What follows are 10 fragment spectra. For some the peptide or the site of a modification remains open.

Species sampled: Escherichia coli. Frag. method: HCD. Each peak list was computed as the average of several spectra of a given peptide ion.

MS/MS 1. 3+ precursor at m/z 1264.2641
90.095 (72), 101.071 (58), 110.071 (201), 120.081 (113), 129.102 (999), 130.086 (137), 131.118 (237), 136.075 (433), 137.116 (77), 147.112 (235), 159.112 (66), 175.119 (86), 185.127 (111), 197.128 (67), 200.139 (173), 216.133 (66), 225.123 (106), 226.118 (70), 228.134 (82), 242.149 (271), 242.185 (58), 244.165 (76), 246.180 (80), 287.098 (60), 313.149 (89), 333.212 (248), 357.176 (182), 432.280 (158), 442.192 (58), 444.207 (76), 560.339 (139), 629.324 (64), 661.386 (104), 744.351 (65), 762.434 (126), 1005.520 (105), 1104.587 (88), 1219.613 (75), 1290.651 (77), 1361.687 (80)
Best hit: LQDSKGN(+0.98)DTDTYALKDTN(+0.98)GNLYAADVNETTGAVSVK - moderate; alternatively LQDSKGN(+0.98)DTDTYALKDTNGN(+0.98)LYAADVNETTGAVSVK - very weak; alternatively LQDSKGNDTDTYALKDTN(+0.98)GN(+0.98)LYAADVNETTGAVSVK - very weak
The fragments leave the site open.
Peak annotations for the first candidate:
129.102 → y1-H2O
136.075 → Imm-Y
242.149 → b2
333.212 → y3
147.112 → y1
357.176 → b3
200.139 → NL-CO internal
432.280 → y4
560.339 → y6
130.086 → y1-NH3
762.434 → y8
185.127 → AL internal
225.123 → b2-NH3
1005.520 → y10
661.386 → y7
1104.587 → y11
228.134 → NL internal
246.180 → y2
1361.687 → y14
1290.651 → y13
444.207 → b4
1219.613 → y12
216.133 → SK internal
744.351 → b7
629.324 → b6
287.098 → N(+0.98)GN internal
101.071 → Imm-Q
242.185 → LK internal

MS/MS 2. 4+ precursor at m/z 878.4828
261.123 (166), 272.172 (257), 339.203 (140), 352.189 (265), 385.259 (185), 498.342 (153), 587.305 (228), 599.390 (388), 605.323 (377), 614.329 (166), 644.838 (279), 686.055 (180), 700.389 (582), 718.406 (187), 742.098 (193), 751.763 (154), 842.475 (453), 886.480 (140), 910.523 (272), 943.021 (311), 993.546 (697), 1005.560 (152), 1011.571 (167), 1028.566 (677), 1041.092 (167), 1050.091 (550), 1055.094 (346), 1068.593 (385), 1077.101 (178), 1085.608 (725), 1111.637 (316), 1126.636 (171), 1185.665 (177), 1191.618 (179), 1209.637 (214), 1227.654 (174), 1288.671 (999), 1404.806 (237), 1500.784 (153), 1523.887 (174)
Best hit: LSEKELPLTESLALTIDR(+0.98)VIPYWNETILPR - strong
Residues the ladder does not order: L1-E5, P7-L8, E10-S11, L12-I20, N24-E25, P29-R30
Peak annotations:
1288.671 → y10
1028.566 → y8
700.389 → b6
842.475 → y7
599.390 → y5
605.323 → b11-H2O++
644.838 → y10++
910.523 → b8
272.172 → y2
587.305 → b5
1209.637 → b11-H2O
385.259 → y3
1191.618 → y9
1077.101 → y18-H2O++
1227.654 → b11
1011.571 → b9
614.329 → b11++
261.123 → PY internal
498.342 → y4

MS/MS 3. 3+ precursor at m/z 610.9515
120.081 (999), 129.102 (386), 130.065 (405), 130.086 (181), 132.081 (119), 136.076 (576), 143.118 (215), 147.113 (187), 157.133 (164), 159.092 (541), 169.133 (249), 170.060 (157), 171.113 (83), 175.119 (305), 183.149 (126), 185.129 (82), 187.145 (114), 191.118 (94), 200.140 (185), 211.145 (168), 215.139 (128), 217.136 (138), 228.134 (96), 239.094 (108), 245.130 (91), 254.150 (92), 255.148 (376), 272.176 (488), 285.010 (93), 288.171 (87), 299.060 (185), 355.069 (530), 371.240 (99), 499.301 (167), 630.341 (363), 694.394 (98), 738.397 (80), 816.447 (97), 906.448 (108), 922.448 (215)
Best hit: LMTEFN(+0.98)YN(+0.98)SVMQVPR - very strong
Residues the ladder does not order: L1-M2, T3-N8, S9-V10
Peak annotations:
120.081 → Imm-F
136.076 → Imm-Y
272.176 → y2
255.148 → y2-NH3
630.341 → y5
175.119 → y1
200.140 → QV-CO internal
499.301 → y4
217.136 → a2
371.240 → y3
816.447 → y7
228.134 → QV internal
245.130 → b2

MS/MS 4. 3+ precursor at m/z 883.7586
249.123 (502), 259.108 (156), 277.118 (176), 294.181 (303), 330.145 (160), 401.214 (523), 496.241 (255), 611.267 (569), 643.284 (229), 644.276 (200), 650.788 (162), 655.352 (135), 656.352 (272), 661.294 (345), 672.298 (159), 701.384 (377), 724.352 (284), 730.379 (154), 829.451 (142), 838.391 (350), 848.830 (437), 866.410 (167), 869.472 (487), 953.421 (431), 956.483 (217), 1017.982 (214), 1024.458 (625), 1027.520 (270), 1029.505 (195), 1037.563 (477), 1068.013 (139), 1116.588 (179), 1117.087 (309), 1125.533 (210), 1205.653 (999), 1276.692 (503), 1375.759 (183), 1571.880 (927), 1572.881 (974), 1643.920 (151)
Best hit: LMEAAVN(+0.98)KESGATVFAYHVNDPER - weak
Peak annotations:
401.214 → y3
724.352 → y12++
1017.982 → y18++
866.410 → y7

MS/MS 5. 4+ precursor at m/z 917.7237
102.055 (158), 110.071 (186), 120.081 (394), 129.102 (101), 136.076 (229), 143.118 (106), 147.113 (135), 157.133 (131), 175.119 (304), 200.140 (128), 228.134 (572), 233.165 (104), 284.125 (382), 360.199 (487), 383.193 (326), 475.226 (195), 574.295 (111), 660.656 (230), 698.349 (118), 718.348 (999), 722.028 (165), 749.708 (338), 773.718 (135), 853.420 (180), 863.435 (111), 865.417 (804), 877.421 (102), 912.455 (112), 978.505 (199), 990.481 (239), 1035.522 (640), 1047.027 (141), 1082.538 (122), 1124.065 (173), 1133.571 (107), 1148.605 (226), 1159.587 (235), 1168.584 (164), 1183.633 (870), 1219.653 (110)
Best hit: LNIEANHATLAGHSFHHEIATAIALGLFGSVDANR - strong
Residues the ladder does not order: L1-N2, I3-A8, T9-A11, G12-E18, T21-A22, A24-L25, G29-S30, A33-N34
Peak annotations:
718.348 → y7
865.417 → y8
1035.522 → y10
228.134 → b2
360.199 → y3
120.081 → Imm-F
175.119 → y1
990.481 → b18++
660.656 → b18+++
1148.605 → b11
978.505 → y9
475.226 → y4
110.071 → Imm-H
1124.065 → b21-H2O++
722.028 → b20+++
1168.584 → b22++
102.055 → Imm-E
1047.027 → b19++
200.140 → a2
1082.538 → b20++
698.349 → b19+++
863.435 → b8
574.295 → y5
1219.653 → y12

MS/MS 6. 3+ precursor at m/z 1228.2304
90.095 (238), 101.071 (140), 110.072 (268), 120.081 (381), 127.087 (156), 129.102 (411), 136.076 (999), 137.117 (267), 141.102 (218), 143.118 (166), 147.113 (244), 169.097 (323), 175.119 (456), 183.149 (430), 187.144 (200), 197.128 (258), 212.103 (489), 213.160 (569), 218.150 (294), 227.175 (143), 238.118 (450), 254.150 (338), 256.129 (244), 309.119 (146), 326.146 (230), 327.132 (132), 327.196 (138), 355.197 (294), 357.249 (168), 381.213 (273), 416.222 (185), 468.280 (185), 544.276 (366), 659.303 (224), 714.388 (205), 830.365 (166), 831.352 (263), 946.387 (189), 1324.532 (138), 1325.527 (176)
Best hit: LTGITLSTEAATDTGGTNPASIEGVYTDN(+0.98)GN(+0.98)DYYAK - weak
Peak annotations:
136.076 → Imm-Y
238.118 → PAS-H2O internal
129.102 → y1-H2O
544.276 → y4
254.150 → b3-H2O
218.150 → y2
381.213 → y3
831.352 → y7
197.128 → b2-H2O
147.113 → y1
256.129 → PAS internal
659.303 → y5
187.144 → a2
946.387 → y8
468.280 → b5-H2O
1325.527 → y11

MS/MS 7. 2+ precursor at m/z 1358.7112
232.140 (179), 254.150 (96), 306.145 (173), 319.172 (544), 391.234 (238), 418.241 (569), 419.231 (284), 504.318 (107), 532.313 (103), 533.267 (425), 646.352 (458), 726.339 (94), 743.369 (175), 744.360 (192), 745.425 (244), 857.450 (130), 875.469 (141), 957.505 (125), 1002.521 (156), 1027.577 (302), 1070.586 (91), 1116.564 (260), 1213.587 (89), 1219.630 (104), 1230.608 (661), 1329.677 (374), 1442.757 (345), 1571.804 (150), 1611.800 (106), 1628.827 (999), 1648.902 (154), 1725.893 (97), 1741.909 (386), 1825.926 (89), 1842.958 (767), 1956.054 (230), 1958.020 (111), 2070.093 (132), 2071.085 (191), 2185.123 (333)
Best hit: LTGFLN(+0.98)NITLGELVNNQEVLDVSGR - weak; alternatively LTGFLNN(+0.98)ITLGELVNNQEVLDVSGR - weak
The fragments leave the site open.
Peak annotations for the first candidate:
1628.827 → y15
1842.958 → b17
1230.608 → y11
418.241 → y4
319.172 → y3
646.352 → y6
533.267 → y5
1741.909 → y16
1329.677 → y12
1442.757 → y13
2185.123 → y20
419.231 → b4
1116.564 → y10
745.425 → y7
391.234 → a4
1956.054 → y18
744.360 → b7-NH3
2071.085 → b19
232.140 → y2
743.369 → b7-H2O
306.145 → TGF internal
1002.521 → y9
1571.804 → y14
2070.093 → y19
957.505 → b9-H2O
504.318 → a5
1611.800 → y15-NH3
532.313 → b5
254.150 → b3-H2O
1070.586 → b10-H2O
1213.587 → y11-NH3
1825.926 → b17-NH3

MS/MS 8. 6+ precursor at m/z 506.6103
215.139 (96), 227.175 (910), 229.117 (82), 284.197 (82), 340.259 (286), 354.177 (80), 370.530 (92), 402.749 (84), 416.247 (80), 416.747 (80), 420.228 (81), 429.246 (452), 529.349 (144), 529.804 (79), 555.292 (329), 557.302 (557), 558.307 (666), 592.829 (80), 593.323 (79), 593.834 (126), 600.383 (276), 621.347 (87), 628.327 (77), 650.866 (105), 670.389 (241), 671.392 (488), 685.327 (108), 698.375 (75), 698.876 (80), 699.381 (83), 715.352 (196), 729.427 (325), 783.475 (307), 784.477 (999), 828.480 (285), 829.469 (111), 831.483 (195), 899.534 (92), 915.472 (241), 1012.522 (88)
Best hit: LVHRDPLPGAQQTVNTVVPPSLSAHC(+57.02)LK - strong
Residues the ladder does not order: L1-D5, P6-L7, P8-Q11, Q12-V18, S21-L22, A24-H25, C26-K28
Peak annotations:
555.292 → y10++
915.472 → y8
715.352 → y6
831.483 → b7
370.530 → y10+++
1012.522 → y9
621.347 → b5
699.381 → b13-NH3++ isotope
420.228 → y3
416.747 → b7++ isotope
416.247 → b7++
592.829 → b11++
698.876 → b13-NH3++
354.177 → PGAQ internal
593.323 → b11++ isotope
628.327 → y5
698.375 → b13-H2O++

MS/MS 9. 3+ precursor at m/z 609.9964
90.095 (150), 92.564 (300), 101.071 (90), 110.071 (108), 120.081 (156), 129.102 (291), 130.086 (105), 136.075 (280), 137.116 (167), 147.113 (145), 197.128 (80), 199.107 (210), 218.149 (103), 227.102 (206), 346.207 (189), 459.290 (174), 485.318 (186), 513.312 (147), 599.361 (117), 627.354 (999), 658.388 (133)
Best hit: LRGSVNPECTLAQLGAAK - strong
Residues the ladder does not order: L1-V5, P7-L11, A12-Q13, G15-A16
Peak annotations:
627.354 → b6
129.102 → y1-H2O
199.107 → PE-CO internal
227.102 → PE internal
346.207 → y4
485.318 → a5
459.290 → y5
513.312 → b5
147.113 → y1
658.388 → y7
599.361 → a6
130.086 → y1-NH3
218.149 → y2
101.071 → Imm-Q

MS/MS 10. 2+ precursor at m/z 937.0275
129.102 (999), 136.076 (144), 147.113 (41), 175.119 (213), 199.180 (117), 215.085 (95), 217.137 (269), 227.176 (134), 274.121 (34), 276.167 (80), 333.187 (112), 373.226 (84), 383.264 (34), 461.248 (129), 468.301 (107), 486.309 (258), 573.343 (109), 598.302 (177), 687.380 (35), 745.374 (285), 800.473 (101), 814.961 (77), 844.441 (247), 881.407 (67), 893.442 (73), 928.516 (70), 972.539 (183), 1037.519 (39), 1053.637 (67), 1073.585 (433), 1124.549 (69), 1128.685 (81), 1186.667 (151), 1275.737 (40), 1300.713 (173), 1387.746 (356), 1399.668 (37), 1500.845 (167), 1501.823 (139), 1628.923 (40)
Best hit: MIKLSNITKVFHQGTR - very strong
Residues the ladder does not order: M1-I2
Peak annotations:
1073.585 → y9
1387.746 → y12
745.374 → y6
217.137 → a2
486.309 → b4
844.441 → y7
175.119 → y1
972.539 → y8
598.302 → y5
1300.713 → y11
1186.667 → y10
461.248 → y4
333.187 → y3
573.343 → b5
468.301 → b4-H2O
800.473 → b7
373.226 → b3
1128.685 → b10
276.167 → y2
814.961 → y14++
928.516 → p-NH3++
1275.737 → b11
1628.923 → y14
687.380 → b6